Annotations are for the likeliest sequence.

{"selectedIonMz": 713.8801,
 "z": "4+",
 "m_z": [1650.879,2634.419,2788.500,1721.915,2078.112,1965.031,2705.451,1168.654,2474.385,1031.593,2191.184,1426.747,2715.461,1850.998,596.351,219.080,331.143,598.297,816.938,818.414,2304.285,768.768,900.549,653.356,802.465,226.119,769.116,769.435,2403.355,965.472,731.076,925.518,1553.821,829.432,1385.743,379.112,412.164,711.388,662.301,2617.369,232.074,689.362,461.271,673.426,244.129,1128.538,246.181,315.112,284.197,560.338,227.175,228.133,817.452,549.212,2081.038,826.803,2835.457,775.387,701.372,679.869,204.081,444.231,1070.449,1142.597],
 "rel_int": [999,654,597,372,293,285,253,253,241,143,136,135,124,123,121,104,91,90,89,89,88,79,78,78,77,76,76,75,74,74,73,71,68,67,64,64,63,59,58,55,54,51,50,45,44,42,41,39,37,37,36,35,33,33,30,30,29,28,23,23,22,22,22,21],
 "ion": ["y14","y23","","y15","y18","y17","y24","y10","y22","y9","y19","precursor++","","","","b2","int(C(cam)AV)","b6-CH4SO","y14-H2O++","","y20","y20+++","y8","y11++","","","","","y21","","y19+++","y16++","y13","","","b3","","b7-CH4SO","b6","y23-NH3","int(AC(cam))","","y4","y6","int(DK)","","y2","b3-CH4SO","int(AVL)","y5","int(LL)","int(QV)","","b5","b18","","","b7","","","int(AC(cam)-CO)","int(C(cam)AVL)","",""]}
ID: M(ox)AC(cam)AVLLLDKAPTFHHMQVLVNTVK
P(correct): 0.99
PTMs: oxidation on M1 and carbamidomethylation on C3
Chemical formula: C127H210N34O34S3
Calculated monoisotopic mass: 2851.4911 Da
Error: +0.1 ppm
Explained intensity: 74%
Bonds covered: 21 of 24
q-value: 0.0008
Species: Nematostella vectensis
Neutral mass: 2851.491 Da
Residues the ladder does not order: T13-F14, N22-T23, V24-K25

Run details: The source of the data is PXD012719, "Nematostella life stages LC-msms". Material from Nematostella vectensis was analysed. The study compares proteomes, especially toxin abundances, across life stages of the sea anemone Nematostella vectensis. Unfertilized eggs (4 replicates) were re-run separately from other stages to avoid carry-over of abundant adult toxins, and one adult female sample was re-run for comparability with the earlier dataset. Peptides were generated by digestion with trypsin. Tandem mass spectra were obtained on Q Exactive. Processing: isotope clusters collapsed and converted to charge 1; other peaks left as measured.